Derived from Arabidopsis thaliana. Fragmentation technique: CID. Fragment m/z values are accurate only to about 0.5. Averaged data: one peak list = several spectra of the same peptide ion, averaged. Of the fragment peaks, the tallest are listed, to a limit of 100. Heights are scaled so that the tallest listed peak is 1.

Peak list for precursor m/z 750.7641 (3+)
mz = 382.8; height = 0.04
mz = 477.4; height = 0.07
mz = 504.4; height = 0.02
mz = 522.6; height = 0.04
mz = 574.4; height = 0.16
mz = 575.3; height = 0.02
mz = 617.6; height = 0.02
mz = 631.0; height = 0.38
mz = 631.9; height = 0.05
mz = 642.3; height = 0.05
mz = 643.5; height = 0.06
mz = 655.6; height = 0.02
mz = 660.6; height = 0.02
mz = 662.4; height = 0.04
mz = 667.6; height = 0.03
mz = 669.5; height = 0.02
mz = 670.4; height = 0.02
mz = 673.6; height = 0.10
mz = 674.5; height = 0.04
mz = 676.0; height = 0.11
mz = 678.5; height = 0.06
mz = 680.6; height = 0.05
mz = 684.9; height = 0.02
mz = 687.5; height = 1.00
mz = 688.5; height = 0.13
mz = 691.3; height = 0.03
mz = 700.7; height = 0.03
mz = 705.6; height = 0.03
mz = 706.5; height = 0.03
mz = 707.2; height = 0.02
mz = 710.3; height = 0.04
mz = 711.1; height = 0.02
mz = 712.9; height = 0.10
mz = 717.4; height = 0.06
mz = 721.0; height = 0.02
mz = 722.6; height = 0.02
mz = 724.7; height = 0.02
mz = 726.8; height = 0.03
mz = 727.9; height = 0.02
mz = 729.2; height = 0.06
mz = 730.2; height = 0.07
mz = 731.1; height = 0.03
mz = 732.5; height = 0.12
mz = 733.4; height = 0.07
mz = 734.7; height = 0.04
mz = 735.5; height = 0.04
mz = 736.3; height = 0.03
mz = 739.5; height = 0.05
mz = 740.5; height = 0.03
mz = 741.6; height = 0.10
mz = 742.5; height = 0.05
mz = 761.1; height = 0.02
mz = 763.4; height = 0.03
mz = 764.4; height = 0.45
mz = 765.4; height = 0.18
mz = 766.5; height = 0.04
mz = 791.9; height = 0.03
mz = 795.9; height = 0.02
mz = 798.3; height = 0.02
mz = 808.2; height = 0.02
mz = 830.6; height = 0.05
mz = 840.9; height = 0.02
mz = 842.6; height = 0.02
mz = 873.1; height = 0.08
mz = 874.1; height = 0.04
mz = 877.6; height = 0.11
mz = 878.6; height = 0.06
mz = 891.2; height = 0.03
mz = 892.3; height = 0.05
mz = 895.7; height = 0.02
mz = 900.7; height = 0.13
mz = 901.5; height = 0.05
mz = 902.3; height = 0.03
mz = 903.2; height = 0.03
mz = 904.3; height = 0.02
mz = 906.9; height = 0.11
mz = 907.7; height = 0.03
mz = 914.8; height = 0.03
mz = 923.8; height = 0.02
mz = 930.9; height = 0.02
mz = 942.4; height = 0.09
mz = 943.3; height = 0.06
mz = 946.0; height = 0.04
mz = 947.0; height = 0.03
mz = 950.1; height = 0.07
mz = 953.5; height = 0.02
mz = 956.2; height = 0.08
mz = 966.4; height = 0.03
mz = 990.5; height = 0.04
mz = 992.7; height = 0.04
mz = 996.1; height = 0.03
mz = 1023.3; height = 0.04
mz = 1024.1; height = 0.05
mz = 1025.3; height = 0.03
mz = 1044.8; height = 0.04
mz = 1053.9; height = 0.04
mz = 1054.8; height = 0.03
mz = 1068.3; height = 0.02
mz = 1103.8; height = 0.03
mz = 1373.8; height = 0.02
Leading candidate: (itraq4)-LFVLDYHDLLLPYVNK(itraq4)
Confidence: almost certain, 99%
Chemical formula: C104[13C]6H168N22[15N]2O26 | Calculated monoisotopic mass: 2249.2704 Da | Explained intensity: 41% | Bonds covered: 5 of 15 | Species: Arabidopsis thaliana | Stretches of unproven order: L1-D5, Y6-D8, P12-K16
Fragment matches: 764.4 is y(5); 877.6 is y(6); 990.5 is y(7); 1103.8 is y(8); 732.5 is b(5); 574.4 is b(8)^2; 631.0 is b(9)^2; 1373.8 is b(10); 687.5 is b(10)^2; 733.4 is b(5) 13C; 765.4 is y(5) 13C; 878.6 is y(6) 13C